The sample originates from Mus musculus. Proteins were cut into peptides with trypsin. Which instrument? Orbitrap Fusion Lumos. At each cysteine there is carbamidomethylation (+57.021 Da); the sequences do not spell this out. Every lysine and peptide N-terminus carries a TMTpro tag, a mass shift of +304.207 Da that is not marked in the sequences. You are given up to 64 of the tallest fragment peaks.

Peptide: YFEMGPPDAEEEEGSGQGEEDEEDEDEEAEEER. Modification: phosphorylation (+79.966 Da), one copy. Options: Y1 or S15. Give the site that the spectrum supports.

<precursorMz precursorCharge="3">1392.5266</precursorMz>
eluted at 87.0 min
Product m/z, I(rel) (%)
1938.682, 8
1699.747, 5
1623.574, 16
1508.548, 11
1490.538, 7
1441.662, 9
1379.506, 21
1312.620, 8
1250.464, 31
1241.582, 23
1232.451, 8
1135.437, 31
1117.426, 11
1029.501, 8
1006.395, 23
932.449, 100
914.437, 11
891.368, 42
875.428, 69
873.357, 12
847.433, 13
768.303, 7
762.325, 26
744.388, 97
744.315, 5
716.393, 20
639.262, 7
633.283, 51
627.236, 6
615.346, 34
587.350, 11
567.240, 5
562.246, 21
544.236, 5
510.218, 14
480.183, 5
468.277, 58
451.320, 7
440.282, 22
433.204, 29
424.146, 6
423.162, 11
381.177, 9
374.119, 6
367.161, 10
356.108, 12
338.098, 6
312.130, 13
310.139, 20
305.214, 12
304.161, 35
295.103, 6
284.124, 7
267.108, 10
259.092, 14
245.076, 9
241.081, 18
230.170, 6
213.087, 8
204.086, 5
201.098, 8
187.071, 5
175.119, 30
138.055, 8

Putting the modification on S15 matches b3 at 744.388, b4 at 875.428 and b5 at 932.449; putting it on Y1 does not. The site of modification is S15; the peptide is YFEMGPPDAEEEEGS(ph)GQGEEDEEDEDEEAEEER.

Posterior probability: 0.99
Marked peaks: 175.119 = y1, 187.071 = internal DA, 213.087 = internal PD, 241.081 = internal EE-H2O, 245.076 = internal ED, 259.092 = internal EE, 284.124 = internal PDA, 304.161 = y2, 305.214 = tag ion, 310.139 = internal PPD, 356.108 = internal EED-H2O, 367.161 = internal GPPD, 374.119 = internal EED, 381.177 = internal PPDA, 433.204 = y3, 440.282 = a1, 468.277 = b1, 510.218 = internal PPDAE, 544.236 = y4-H2O, 562.246 = y4, 587.350 = a2, 615.346 = b2, 633.283 = y5, 639.262 = internal PPDAEE, 716.393 = a3, 744.315 = y6-H2O, 744.388 = b3, 762.325 = y6, 847.433 = a4, 873.357 = y7-H2O, 875.428 = b4, 891.368 = y7, 914.437 = b5-H2O, 932.449 = b5, 1006.395 = y8, 1029.501 = b6, 1117.426 = y9-H2O, 1135.437 = y9, 1232.451 = y10-H2O, 1241.582 = b8, 1250.464 = y10, 1312.620 = b9, 1379.506 = y11, 1441.662 = b10, 1490.538 = y12-H2O, 1508.548 = y12, 1623.574 = y13, 1699.747 = b12, 1938.682 = y16